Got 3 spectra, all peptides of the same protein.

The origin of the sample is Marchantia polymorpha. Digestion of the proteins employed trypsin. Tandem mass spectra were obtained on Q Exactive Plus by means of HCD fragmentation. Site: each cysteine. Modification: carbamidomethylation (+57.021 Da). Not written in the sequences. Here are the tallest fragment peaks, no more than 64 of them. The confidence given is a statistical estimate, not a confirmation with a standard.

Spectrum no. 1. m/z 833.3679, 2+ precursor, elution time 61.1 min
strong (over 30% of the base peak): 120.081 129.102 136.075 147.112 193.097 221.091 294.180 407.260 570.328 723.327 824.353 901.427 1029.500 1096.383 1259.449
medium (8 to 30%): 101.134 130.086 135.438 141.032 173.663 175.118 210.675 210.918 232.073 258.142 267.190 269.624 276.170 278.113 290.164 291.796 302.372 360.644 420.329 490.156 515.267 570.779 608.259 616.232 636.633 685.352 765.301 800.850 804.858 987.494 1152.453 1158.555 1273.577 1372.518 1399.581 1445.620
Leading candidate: GYGDDEKSEDYLFK, 0.99
Labelled peaks:
imm(F)	120.081
y1-H2O	129.102
y1-NH3	130.086
imm(Y)	136.075
y1	147.112
a2	193.097
b2	221.091
internal-EK	258.142
y2-H2O	276.170
b3	278.113
y2	294.180
y3	407.260
b5-H2O	490.156
y8++	515.267
y4	570.328
y9-H2O++	570.779
y5	685.352
y12++	723.327
b7	765.301
y13++	804.858
precursor-H2O++	824.353
y7	901.427
y9	1158.555
b11	1259.449
y10	1273.577
y12	1445.620

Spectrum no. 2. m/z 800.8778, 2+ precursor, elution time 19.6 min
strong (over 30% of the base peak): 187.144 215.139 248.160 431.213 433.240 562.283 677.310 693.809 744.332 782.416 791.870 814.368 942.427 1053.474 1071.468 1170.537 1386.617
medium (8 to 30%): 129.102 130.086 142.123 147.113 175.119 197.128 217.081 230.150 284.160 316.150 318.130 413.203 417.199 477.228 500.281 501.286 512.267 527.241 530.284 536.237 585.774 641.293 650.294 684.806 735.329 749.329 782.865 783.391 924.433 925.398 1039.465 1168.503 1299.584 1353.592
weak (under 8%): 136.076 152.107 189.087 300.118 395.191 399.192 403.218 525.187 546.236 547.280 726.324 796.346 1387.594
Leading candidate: LTSEVEQHDEGQTK, 0.99
Labelled peaks:
y1-H2O	129.102
y1-NH3	130.086
y1	147.113
a2	187.144
internal-TS	189.087
b2-H2O	197.128
b2	215.139
internal-SE	217.081
y2-H2O	230.150
y2	248.160
b3-H2O	284.160
internal-TSE-H2O	300.118
internal-SEV	316.150
internal-TSE	318.130
a4	403.218
b4-H2O	413.203
internal-TSEV	417.199
b4	431.213
y4	433.240
b5-H2O	512.267
b5	530.284
y9++	536.237
y5	562.283
y10++	585.774
y11-H2O++	641.293
y11++	650.294
y6	677.310
y12-H2O++	684.806
y12++	693.809
y13-H2O++	735.329
y13++	744.332
precursor-H2O++	791.870
y7	814.368
b8	924.433
y8-NH3	925.398
y8	942.427
b9	1039.465
y9	1071.468
b10	1168.503
y10	1170.537
y11	1299.584
b12	1353.592
y12	1386.617

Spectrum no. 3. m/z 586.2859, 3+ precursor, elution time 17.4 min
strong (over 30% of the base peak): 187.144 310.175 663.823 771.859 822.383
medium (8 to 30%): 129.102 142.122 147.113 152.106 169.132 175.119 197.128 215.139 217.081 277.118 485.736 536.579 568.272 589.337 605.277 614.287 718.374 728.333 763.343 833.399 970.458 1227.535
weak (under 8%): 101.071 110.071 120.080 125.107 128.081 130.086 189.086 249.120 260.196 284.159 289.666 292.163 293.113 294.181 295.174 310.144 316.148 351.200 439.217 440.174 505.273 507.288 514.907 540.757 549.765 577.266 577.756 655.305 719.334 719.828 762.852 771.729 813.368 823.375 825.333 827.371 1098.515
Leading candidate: LTSEVEQHDEGQTKR, 0.99
Labelled peaks:
imm(Q)	101.071
imm(H)	110.071
y1	175.119
a2	187.144
internal-TS	189.086
b2-H2O	197.128
b2	215.139
internal-SE	217.081
b3-H2O	284.159
y5++	295.174
internal-SEV	316.148
y8++	485.736
y13+++	514.907
y9-H2O++	540.757
y9++	549.765
y5	589.337
y10-H2O++	605.277
y10++	614.287
y11-NH3++	655.305
y11++	663.823
y6	718.374
y12-H2O++	719.334
y12-NH3++	719.828
y12++	728.333
y13-H2O++	762.852
y13-NH3++	763.343
y13++	771.859
y14-H2O++	813.368
y14++	822.383
y7	833.399
y8	970.458
y9	1098.515

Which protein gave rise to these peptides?
Uncharacterized protein (AXG93_1154s1320, A0A176WRB7).

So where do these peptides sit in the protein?
GYGDDEKSEDYLFK (2-15), LTSEVEQHDEGQTK (200-213), LTSEVEQHDEGQTKR (200-214).

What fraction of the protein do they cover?
Together they cover 29 out of 218 residues (13%).